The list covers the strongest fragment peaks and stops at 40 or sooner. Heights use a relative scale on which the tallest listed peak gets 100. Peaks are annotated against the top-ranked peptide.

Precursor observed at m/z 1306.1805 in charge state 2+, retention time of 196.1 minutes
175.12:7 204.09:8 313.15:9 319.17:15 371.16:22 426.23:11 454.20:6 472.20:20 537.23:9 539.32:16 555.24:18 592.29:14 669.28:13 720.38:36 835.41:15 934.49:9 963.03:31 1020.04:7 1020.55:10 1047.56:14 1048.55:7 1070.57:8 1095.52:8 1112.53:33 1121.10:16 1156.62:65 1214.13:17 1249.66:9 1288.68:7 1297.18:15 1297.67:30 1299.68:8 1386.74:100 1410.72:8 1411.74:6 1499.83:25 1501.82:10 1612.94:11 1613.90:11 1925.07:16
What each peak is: [(175.12, "y1 +R"), (319.17, "y3 +GS"), (592.29, "y5 +C(cam)I"), (720.38, "y6 +K"), (835.41, "y7 +D"), (934.49, "y8 +V"), (1047.56, "y9 +L"), (1386.74, "y12 +PLE"), (1499.83, "y13 +L"), (1925.07, "y17"), (963.03, "y17²⁺"), (1020.04, "y18²⁺ +N"), (1070.57, "y19²⁺ +T"), (1121.10, "y20²⁺ +T"), (1156.62, "y21²⁺ +A"), (1112.53, "b11"), (1095.52, "b11-NH3"), (1297.18, "parent-H2O²⁺"), (1297.67, "parent-NH3²⁺"), (313.15, "int TNP"), (426.23, "int PSQL"), (539.32, "int PSQLL"), (1020.55, "y18²⁺ isotope")]
Top hit: (carb)-AANATTNPSQLLPLELVDKC(cam)IGSR (confidence 0.99)
Explained intensity: 73%; Bond coverage: 14 of 23; Source protein: U6 snRNA-associated Sm-like protein LSm5 (LSM5, Q9Y4Y9); Organism: Homo sapiens; Precursor neutral mass: 2610.346 Da; Stretches of unproven order: A1-N3, P8-L11, P13-E15, C20-I21, G22-S23

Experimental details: Source organism: Homo sapiens. Recorded for this sample: material: prostate tissue, FFPE radical prostatectomy; extract: whole cell protein extract, FASP digest; method: super-SILAC spike-in, SAX fractionation, Q Exactive. The sample was digested using trypsin. These are HCD spectra.